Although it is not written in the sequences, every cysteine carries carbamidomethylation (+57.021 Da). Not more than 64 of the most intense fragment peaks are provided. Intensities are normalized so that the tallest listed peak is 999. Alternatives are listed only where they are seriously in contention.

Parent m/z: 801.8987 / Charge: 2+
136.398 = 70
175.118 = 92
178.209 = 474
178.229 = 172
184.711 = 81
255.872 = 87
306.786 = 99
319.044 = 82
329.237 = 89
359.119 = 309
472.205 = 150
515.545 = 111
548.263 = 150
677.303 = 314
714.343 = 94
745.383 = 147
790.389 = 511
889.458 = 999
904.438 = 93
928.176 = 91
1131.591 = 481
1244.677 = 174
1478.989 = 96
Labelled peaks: 175.118: y1 +R; 548.263: y4 +CNV; 677.303: y5 +E; 790.389: y6 +I; 889.458: y7 +V; 1131.591: y8 +K[GG]; 1244.677: y9 +L; 359.119: b3 +DDQ; 472.205: b4 +L; 714.343: b5 +K[GG]
Top hit: DDQLK[GG]VIECNVR (near certain)
Modified residues: a diglycine remnant of ubiquitin on K5
Precursor error: -0.2 ppm
Matched intensity: 66%
Bond coverage: 7 of 11
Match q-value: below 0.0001
Protein: Multifunctional protein CAD (CAD, P27708)
Taxon: Homo sapiens
Order not shown by the fragments: D1-Q3, C9-V11

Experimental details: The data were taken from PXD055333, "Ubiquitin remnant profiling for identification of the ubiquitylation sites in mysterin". The sample material stems from Homo sapiens. Conditions of this sample: strain: HEK293T; material: cells; genotype: mysterin wild type overexpression; extract: K-ε-GG ubiquitin remnant peptide enrichment. Proteolytic enzyme: trypsin. How were the spectra acquired? On Orbitrap Fusion Lumos, using HCD.